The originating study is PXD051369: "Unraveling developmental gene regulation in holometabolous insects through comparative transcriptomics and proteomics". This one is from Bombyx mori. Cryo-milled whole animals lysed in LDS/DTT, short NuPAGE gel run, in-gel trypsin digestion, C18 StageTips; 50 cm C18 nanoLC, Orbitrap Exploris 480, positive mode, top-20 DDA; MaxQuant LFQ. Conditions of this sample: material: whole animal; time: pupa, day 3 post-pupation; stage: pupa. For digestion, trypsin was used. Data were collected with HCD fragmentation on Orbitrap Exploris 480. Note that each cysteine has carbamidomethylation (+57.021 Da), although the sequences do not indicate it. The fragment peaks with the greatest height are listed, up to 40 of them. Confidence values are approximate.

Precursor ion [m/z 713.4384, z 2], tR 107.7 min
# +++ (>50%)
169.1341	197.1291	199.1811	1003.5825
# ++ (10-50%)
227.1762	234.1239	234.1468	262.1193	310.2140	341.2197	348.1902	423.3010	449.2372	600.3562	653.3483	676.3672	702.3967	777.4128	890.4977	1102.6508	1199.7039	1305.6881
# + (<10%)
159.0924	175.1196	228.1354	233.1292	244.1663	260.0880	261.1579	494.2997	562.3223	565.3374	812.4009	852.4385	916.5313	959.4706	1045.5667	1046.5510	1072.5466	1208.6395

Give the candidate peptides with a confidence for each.
LIPVLLTNLTSNK
Assignment confidence: confident
Not ruled out: -

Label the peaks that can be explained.
169.1341 int(PV-CO), 197.1291 int(PV), 199.1811 a2, 227.1762 b2, 228.1354 int(NL), 261.1579 y2, 310.2140 int(IPV), 348.1902 y3, 423.3010 b4, 449.2372 y4, 562.3223 y5, 600.3562 y11++, 676.3672 y6, 777.4128 y7, 890.4977 y8, 1003.5825 y9, 1102.6508 y10, 1199.7039 y11
Likely co-fragmented peptide: LINFSDGSPYETLHAFISK (3+), giving 234.1468 y2, 341.2197 b3, 494.2997 y4, 565.3374 y5, 702.3967 y6, 916.5313 y8, 1045.5667 y9, 1208.6395 y10, 1305.6881 y11